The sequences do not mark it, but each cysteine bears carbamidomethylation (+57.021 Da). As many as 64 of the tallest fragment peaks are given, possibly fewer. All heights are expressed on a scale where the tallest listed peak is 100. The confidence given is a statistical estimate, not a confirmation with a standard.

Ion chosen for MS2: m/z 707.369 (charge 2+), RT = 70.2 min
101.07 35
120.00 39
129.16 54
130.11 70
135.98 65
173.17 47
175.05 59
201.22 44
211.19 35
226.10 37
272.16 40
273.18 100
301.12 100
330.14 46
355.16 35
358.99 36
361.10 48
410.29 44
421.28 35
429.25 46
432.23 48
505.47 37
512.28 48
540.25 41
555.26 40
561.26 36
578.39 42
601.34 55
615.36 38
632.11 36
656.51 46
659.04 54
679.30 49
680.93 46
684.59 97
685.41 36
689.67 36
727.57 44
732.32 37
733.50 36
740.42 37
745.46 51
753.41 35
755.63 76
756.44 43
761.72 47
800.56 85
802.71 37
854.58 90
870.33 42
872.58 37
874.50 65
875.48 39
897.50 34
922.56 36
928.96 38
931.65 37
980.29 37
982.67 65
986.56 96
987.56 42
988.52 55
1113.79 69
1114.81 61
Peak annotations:
- 175.05: y1 +R
- 272.16: y2 +P
- 684.59: y6
- 755.63: y7 +A
- 854.58: y8 +V
- 982.67: y9 +Q
- 1113.79: y10 +M
- 301.12: b2 +NW
- 432.23: b3 +M
- 273.18: a2
- 685.41: y6+i
- 756.44: y7+i
- 1114.81: y10+i
Top candidate: NWMQVAPLTTPR
Confidence: 0.99
PTMs: none | Elemental formula: C63H100N18O17S | Monoisotopic mass: 1412.7235 Da | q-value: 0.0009 | From protein: Kelch repeat and K+ channel tetramerisation domain containing protein (TGME49_262150, S8F4L7) | Position in protein: 656-667 | Neutral mass: 1412.723 Da

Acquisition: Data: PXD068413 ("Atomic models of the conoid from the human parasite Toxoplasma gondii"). The sample was taken from Toxoplasma gondii. Proteins were digested with trypsin. Mass spectrometer: Orbitrap Eclipse. Fragment tolerance: 0.5 m/z.